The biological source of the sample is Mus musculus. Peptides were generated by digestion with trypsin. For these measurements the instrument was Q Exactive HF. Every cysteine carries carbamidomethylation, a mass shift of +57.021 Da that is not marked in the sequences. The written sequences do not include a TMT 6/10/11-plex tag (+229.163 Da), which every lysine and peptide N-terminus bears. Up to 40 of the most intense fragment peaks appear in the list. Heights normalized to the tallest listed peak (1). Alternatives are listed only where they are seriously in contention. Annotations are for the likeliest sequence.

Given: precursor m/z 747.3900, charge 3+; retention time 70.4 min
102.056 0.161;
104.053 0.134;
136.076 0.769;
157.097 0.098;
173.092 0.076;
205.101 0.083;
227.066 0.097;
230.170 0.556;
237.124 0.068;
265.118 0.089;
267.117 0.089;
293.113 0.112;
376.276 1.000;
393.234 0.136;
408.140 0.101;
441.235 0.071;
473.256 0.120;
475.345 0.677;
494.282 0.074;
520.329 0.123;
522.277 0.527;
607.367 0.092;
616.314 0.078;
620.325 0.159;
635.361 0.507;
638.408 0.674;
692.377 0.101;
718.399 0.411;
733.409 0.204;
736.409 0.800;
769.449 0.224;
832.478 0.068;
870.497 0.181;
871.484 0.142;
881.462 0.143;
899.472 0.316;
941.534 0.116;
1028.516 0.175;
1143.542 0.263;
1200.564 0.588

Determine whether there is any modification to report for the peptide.
No.

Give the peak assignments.
376.276 y1 +K
475.345 y2 +V
638.408 y3 +Y
769.449 y4 +M
870.497 y5 +T
941.534 y6 +A
393.234 b1 +Y
522.277 b2 +E
635.361 b3 +I
736.409 b4 +T
899.472 b5 +Y
1028.516 b6 +E
1143.542 b7 +D
1200.564 b8 +G
718.399 b4-H2O
881.462 b5-H2O
494.282 a2
607.367 a3
157.097 int GV
173.092 int AT
237.124 int TY-CO
265.118 int TY
293.113 int YE
408.140 int YED
102.056 imm E
104.053 imm M
136.076 imm Y
230.170 tag ion

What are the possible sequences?
YEITYEDGVATMYVK, confident, 99%

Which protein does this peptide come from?
Titin (Ttn, A2ASS6), residues 33404 to 33418.

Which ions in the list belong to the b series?
b1, b2, b3, b4, b5, b6, b7 and b8.

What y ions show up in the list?
y1, y2, y3, y4, y5 and y6.